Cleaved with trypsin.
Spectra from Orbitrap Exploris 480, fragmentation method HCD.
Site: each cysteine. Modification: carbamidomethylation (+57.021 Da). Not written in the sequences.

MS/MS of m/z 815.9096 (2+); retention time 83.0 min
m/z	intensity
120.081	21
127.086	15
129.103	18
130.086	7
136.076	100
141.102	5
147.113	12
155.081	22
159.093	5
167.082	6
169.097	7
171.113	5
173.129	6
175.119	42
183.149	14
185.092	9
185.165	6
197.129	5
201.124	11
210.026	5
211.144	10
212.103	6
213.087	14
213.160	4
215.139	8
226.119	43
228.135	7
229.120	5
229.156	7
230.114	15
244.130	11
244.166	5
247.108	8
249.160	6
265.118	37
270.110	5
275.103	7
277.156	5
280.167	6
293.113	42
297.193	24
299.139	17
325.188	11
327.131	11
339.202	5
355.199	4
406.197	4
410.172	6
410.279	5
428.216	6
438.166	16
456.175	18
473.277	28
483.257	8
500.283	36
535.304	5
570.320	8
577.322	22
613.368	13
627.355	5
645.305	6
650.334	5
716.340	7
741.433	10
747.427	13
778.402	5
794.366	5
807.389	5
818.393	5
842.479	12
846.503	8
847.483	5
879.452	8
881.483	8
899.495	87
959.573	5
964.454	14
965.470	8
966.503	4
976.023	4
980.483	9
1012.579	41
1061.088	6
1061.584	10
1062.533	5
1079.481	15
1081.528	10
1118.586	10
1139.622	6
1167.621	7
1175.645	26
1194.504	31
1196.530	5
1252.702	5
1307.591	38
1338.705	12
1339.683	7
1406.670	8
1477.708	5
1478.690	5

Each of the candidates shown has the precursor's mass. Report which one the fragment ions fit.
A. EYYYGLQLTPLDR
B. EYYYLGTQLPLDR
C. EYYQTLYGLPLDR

B
b and y ions with a match: 8 for A, 11 for B and 7 for C.

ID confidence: 99%
Labelled peaks: [(136.076, "Y immonium"), (175.119, "y1"), (265.118, "a2"), (275.103, "b2-H2O"), (293.113, "b2"), (339.202, "int(QLP)"), (438.166, "b3-H2O"), (456.175, "b3"), (483.257, "y4-NH3"), (500.283, "y4"), (613.368, "y5"), (741.433, "y6"), (807.389, "parent-NH3++"), (842.479, "y7"), (881.483, "y8-H2O"), (899.495, "y8"), (1012.579, "y9"), (1175.645, "y10"), (1338.705, "y11")]
Looks chimeric with: GPAVLDDFTASYGYR [z=2] - b2 155.081, b3 226.119, b4 325.188, y6 716.340, y8 964.454, y9 1079.481, y10 1194.504, y11 1307.591